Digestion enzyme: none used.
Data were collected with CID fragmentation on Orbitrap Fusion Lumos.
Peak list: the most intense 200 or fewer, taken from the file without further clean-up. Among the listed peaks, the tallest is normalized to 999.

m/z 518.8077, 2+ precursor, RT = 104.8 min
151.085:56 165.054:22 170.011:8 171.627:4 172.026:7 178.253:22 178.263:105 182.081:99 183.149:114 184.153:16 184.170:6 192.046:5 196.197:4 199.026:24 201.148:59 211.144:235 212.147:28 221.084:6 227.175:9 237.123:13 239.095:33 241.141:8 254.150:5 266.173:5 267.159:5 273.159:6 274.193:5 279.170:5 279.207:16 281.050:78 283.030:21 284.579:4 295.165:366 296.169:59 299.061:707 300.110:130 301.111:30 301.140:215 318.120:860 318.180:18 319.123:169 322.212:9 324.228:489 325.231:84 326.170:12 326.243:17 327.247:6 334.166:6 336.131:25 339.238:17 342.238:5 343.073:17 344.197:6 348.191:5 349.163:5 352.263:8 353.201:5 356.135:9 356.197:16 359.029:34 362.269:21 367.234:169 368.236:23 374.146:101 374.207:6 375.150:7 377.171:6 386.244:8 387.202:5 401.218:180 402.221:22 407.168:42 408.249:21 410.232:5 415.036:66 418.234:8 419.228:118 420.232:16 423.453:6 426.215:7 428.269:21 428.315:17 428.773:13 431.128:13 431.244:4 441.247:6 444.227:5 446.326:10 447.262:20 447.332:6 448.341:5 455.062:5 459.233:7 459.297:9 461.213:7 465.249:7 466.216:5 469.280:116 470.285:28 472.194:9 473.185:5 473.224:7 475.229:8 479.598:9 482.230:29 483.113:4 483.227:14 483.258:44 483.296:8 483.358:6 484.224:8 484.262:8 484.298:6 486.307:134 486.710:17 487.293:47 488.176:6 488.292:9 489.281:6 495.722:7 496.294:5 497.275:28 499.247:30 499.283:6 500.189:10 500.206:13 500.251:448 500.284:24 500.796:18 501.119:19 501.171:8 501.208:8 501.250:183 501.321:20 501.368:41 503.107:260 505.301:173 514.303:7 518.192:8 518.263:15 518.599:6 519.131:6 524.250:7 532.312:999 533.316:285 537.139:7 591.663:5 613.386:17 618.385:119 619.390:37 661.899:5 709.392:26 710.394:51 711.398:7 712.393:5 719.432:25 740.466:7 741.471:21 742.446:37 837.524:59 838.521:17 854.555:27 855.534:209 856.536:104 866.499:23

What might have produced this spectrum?
- GLFTIPLLY, firm, 99%

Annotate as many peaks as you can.
  182.08 y(1)
  295.17 y(2)
  296.17 y(2) iso1
  318.18 b(3)
  324.23 int IPL
  325.23 int IPL iso1
  401.22 b(4)-H2O
  402.22 b(4)-H2O iso1
  408.25 y(3)
  419.23 b(4)
  420.23 b(4) iso1
  487.29 y(4)-H2O
  488.29 y(4)-H2O iso1
  505.30 y(4)
  514.30 b(5)-H2O
  532.31 b(5)
  533.32 b(5) iso1
  618.39 y(5)
  619.39 y(5) iso1
  719.43 y(6)
  742.45 b(7)
  837.52 b(8)-H2O
  838.52 b(8)-H2O iso1
  855.53 b(8)
  856.54 b(8) iso1
  866.50 y(7)

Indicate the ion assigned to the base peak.
The signal at m/z 532.312 corresponds to b(5), namely the first 5 residues (GLFTI), charge 1+.